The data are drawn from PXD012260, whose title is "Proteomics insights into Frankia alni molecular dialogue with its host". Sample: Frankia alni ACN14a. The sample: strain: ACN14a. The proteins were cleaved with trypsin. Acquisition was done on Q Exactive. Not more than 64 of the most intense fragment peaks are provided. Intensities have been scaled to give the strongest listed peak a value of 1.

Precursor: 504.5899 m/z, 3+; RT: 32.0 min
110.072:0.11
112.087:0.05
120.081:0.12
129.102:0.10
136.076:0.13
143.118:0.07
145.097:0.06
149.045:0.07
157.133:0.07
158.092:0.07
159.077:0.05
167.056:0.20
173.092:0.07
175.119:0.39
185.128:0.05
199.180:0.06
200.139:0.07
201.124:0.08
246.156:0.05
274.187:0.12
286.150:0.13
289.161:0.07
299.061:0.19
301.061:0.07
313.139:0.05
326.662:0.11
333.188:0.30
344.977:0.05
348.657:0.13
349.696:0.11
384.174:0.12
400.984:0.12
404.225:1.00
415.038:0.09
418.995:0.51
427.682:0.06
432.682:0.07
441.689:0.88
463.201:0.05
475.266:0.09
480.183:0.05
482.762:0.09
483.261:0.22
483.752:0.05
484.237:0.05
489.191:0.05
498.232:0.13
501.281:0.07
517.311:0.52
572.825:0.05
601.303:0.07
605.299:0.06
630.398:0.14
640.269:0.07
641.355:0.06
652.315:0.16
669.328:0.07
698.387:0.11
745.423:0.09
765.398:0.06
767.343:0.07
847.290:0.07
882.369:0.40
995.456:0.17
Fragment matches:
- 175.12: y1
- 246.16: y2
- 333.19: y3
- 404.23: y4
- 517.31: y5
- 630.40: y6
- 745.42: y7
- 572.83: y11^2+
- 641.36: y12^2+
- 313.14: b5^2+
- 348.66: b6^2+
- 767.34: b7
- 384.17: b7^2+
- 882.37: b8
- 441.69: b8^2+
- 995.46: b9
- 498.23: b9^2+
- 669.33: b13^2+
- 158.09: y1-NH3
- 432.68: b8-H2O^2+
- 145.10: int. TA-CO
- 157.13: int. LA-CO
- 159.08: int. AS
- 173.09: int. TA
- 185.13: int. LA
- 110.07: immonium H
- 112.09: immonium R-NH3
Sequence: DDHRTAADLLASAR (prob. 99%)
Formula: C61H102N22O23
Calculated monoisotopic mass: 1510.7488 Da
Precursor mass error: -0.6 ppm
Cleavages seen: 11 of 13
Protein match: Adenylate cyclase (FRAAL6555, Q0RBK6)
Protein positions: 712-725
Taxon: Frankia alni